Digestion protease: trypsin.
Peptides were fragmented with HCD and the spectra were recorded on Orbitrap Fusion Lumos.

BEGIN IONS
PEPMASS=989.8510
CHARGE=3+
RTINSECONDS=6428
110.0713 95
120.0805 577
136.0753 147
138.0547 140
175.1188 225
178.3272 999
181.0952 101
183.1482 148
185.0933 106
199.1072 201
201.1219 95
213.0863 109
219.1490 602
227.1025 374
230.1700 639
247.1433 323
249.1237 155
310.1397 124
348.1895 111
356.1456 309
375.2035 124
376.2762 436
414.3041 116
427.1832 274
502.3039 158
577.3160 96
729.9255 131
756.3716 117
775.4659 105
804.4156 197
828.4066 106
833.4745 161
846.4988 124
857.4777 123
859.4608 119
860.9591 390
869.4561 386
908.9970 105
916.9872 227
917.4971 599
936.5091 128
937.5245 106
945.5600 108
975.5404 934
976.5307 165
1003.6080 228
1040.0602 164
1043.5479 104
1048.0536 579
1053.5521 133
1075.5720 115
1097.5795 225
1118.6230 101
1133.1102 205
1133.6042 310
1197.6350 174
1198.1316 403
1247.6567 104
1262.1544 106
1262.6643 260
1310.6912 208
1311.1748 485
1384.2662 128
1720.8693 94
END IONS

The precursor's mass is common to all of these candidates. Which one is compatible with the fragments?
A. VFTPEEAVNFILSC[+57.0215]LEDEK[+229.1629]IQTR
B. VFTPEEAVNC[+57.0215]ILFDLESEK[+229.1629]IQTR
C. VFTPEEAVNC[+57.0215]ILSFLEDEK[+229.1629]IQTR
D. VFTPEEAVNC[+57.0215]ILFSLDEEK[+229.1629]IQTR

A fits best. How many b and y ions does each candidate match? 17 for A, 11 for B, 14 for C and 13 for D.

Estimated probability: 99%
Identified fragments: [(175.1188, "y1"), (1003.6080, "y6"), (502.3039, "y6^2+"), (1118.6230, "y7"), (1247.6567, "y8"), (804.4156, "y11^2+"), (860.9591, "y12^2+"), (917.4971, "y13^2+"), (1048.0536, "y15^2+"), (1097.5795, "y16^2+"), (1133.1102, "y17^2+"), (1197.6350, "y18^2+"), (1262.1544, "y19^2+"), (1310.6912, "y20^2+"), (247.1433, "b2"), (348.1895, "b3"), (1720.8693, "b15"), (908.9970, "y13-17^2+"), (219.1490, "a2"), (356.1456, "int PEE"), (375.2035, "int NFI"), (427.1832, "int PEEA"), (120.0805, "F immonium"), (230.1700, "intact tag"), (1133.6042, "y17^2+ isotope"), (1198.1316, "y18^2+ isotope"), (1262.6643, "y19^2+ isotope")]